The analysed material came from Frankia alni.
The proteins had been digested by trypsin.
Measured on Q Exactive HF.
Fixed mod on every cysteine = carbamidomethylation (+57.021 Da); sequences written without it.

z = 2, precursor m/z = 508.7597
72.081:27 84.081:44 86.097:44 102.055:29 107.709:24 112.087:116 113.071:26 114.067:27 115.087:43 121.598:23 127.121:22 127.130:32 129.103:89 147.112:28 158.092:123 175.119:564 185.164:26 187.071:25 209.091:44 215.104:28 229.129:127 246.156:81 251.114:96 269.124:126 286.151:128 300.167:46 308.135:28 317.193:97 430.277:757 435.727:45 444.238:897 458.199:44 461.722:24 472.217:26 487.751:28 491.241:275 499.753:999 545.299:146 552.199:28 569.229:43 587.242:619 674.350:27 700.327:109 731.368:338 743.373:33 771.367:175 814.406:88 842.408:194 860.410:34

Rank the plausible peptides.
ERGEDLAAR
Confidence in the match: 99%

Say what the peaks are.
86.097 → Imm-L/I
102.055 → a1+
112.087 → Imm-R-NH3
158.092 → y1-NH3+
175.119 → y1+
187.071 → int. GE
229.129 → y2-NH3+
246.156 → y2+
269.124 → b2-NH3+
286.151 → b2+
300.167 → y3-NH3+
317.193 → y3+
430.277 → y4+
435.727 → y8-NH3++
444.238 → y8++
458.199 → int. RGED
472.217 → b4+
499.753 → precursor-H2O++
545.299 → y5+
569.229 → b5-H2O+
587.242 → b5+
674.350 → y6+
700.327 → b6+
731.368 → y7+
743.373 → a7+
771.367 → b7+
814.406 → a8+
842.408 → b8+

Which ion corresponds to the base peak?
It is precursor-H2O++ at m/z 499.753: the whole peptide after loss of water.

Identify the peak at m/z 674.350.
For m/z 674.350, the assignment is y6+: the last 6 residues (EDLAAR), charge 1+.

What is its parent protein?
Beta-Isopropylmalate dehydrogenase (leuB, Q0RDJ4), residues 327 to 335.